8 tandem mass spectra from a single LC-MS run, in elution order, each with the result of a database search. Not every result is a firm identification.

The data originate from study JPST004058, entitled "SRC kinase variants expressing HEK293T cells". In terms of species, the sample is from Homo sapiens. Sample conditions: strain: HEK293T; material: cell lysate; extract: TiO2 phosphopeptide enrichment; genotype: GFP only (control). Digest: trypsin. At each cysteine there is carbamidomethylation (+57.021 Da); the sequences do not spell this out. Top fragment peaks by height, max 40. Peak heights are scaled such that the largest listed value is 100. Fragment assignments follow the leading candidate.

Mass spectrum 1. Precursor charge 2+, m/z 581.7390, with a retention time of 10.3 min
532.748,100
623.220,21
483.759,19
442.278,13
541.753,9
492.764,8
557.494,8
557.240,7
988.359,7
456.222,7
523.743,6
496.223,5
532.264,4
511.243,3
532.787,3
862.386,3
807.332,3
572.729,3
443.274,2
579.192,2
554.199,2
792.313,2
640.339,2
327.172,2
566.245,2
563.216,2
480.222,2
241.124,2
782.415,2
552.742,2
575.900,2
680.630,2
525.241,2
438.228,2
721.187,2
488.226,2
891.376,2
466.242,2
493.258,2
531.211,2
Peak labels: {"442.28": "y4", "531.21": "y8^2", "554.20": "b4", "721.19": "b5 +S(ph)", "988.36": "b8 +PAV", "640.34": "y6-98", "807.33": "y7-98", "327.17": "b3-98", "456.22": "b4-98", "623.22": "b5-98", "532.75": "p-98^2", "572.73": "p-18^2"}
Suggested sequence: TRS(ph)ES(ph)PAVR - very strong
Monoisotopic mass: 1161.4581 Da | From protein: DNA (cytosine-5)-methyltransferase 3B (DNMT3B, Q9UBC3) | Stretches of unproven order: R2-E4, P6-V8

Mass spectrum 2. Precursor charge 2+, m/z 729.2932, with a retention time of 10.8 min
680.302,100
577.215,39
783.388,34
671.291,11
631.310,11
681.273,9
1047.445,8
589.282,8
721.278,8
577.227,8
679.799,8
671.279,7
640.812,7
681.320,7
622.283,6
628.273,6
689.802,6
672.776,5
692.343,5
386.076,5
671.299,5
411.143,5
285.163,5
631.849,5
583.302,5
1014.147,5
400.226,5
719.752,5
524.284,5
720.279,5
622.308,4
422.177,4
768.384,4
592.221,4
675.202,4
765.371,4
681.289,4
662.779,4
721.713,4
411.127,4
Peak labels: {"589.28": "y5", "783.39": "y7 +PP", "1047.45": "y9 +PS(ph)", "411.14": "b3 +RSS(ph)", "675.20": "b5 +PS(ph)", "765.37": "y7-18", "577.22": "b5-98", "680.30": "p-98^2", "720.28": "p-18^2"}
Suggested sequence: RSS(ph)PS(ph)PPPSEEK - moderate; alternatively RS(ph)SPS(ph)PPPSEEK - very weak
Positional isomers that this scan does not fully resolve.
From protein: Sorting nexin-11 (SNX11, Q9Y5W9)

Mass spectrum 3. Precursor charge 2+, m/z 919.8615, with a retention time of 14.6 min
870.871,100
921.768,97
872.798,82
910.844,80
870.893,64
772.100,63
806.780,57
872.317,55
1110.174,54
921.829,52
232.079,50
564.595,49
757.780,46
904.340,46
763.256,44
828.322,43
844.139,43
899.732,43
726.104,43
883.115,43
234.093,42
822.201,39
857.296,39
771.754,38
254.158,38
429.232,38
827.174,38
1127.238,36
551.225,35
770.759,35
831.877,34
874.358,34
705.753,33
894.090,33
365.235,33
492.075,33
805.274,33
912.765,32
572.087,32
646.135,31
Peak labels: {"806.78": "y14^2", "874.36": "y8-98", "757.78": "y14-98^2", "870.87": "p-98^2", "910.84": "p-18^2"}
Suggested sequence: LIHGEDSDS(ph)EGEEEGR - weak; alternatively LIHGEDS(ph)DSEGEEEGR - very weak
Positional isomers that this scan does not fully resolve.

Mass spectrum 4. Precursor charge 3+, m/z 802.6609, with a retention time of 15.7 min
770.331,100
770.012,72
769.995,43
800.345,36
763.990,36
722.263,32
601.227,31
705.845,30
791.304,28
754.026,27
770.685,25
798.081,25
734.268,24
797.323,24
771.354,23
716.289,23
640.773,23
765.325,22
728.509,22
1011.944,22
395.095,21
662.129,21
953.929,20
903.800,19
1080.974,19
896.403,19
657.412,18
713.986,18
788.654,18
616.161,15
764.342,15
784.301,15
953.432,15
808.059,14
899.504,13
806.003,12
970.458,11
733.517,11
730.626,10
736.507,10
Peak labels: {"657.41": "y6", "899.50": "y9 +NGA", "953.43": "y17^2", "616.16": "b5", "1080.97": "y20-98^2", "784.30": "b7-98", "770.00": "p-98^3", "770.33": "p-98^3+i", "953.93": "y17^2+i"}
Suggested sequence: FAS(ph)DDEHDEHDENGATGPVKR - strong
Monoisotopic mass: 2404.9557 Da | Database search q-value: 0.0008 | From protein: Lupus La protein (SSB, P05455) | Stretches of unproven order: F1-D4, E6-E12, N13-A15, T16-R21

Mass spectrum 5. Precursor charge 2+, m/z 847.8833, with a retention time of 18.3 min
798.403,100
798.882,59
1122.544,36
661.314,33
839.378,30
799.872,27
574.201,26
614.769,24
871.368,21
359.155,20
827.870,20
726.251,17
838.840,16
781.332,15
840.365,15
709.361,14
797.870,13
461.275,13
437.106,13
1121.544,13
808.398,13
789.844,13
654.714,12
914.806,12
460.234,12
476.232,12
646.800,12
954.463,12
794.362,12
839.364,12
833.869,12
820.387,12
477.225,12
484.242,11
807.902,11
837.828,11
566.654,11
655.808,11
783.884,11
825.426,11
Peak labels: {"460.23": "y4", "661.31": "y6 +NS", "1121.54": "y10", "574.20": "b4", "871.37": "b7 +PTV", "798.88": "p-98^2", "839.36": "p-17^2"}
Suggested sequence: YRSS(ph)PTVYNSPTDK - moderate; alternatively YRS(ph)SPTVYNSPTDK - very weak
Positional isomers that this scan does not fully resolve.
From protein: Transmembrane protein 209 (TMEM209, Q96SK2)

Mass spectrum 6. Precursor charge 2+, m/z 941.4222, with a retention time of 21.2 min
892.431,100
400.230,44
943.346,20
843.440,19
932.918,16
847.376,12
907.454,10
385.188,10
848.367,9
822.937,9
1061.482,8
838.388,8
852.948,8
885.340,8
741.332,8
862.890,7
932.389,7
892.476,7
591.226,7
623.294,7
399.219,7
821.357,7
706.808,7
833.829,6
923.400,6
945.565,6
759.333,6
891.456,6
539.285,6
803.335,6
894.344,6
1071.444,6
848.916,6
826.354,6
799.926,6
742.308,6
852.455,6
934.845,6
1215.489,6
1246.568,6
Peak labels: {"400.23": "y3 +PQR", "1061.48": "y9", "623.29": "y11^2 +PS", "742.31": "y13^2 +AS(ph)", "847.38": "y15^2 +PL", "399.22": "b4", "821.36": "b8", "848.92": "y16-98^2", "539.29": "b6-98", "803.34": "b8-18", "907.45": "b10-98", "741.33": "b15-98^2", "892.43": "p-98^2", "932.92": "p-17^2"}
Suggested sequence: STPLAS(ph)PSPSPGRS(ph)PQR - moderate; alternatively STPLASPS(ph)PSPGRS(ph)PQR - very weak; alternatively STPLAS(ph)PSPS(ph)PGRSPQR - very weak
Positional isomers that this scan does not fully resolve.
From protein: Protein ELYS (AHCTF1, Q8WYP5)

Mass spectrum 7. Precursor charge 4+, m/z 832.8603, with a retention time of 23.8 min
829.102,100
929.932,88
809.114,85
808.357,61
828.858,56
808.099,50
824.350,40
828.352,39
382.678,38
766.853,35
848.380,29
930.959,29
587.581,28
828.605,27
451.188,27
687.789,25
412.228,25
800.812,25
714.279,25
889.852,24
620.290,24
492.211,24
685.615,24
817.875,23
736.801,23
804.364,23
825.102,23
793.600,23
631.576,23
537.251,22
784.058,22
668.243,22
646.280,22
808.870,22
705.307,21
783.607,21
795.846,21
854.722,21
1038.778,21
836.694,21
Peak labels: {"412.23": "y3 +HQK", "766.85": "y14^2", "929.93": "y17^2 +PTQ", "620.29": "y17^3", "808.36": "y22^3", "889.85": "b16-18^2", "828.35": "p-18^4", "828.61": "p-17^4", "828.86": "p-17^4+i", "829.10": "p-17^4+2i"}
Suggested sequence: TNS(ph)DSALHQSTM(ox)TPTQPESFSSGSQDVHQK - very weak; alternatively TNSDS(ph)ALHQSTM(ox)TPTQPESFSSGSQDVHQK - very weak; alternatively TNSDSALHQSTM(ox)T(ph)PTQPESFSSGSQDVHQK - very weak; alternatively T(ph)NSDSALHQSTM(ox)TPTQPESFSSGSQDVHQK - very weak
Positional isomers that this scan does not fully resolve.

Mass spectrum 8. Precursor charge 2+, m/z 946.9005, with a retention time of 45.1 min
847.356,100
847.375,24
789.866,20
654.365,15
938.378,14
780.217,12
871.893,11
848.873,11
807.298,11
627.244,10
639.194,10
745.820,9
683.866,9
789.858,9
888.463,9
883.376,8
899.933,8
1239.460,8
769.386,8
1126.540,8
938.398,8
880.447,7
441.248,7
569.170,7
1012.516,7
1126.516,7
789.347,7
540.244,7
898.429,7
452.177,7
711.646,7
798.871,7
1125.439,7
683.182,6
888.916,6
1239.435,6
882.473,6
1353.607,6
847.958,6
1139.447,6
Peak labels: {"441.25": "y3 +FFK", "654.37": "y5 +NV", "769.39": "y6 +D", "882.47": "y7 +L", "1126.54": "y9 +DE", "847.36": "y14^2", "1239.44": "b11", "540.24": "b6-98", "938.38": "p-17^2"}
Suggested sequence: AQPSSS(ph)EDELDNVFFK - weak; alternatively AQPSS(ph)SEDELDNVFFK - very weak; alternatively AQPS(ph)SSEDELDNVFFK - very weak
Positional isomers that this scan does not fully resolve.
From protein: Rho GTPase-activating protein 21 (ARHGAP21, Q5T5U3)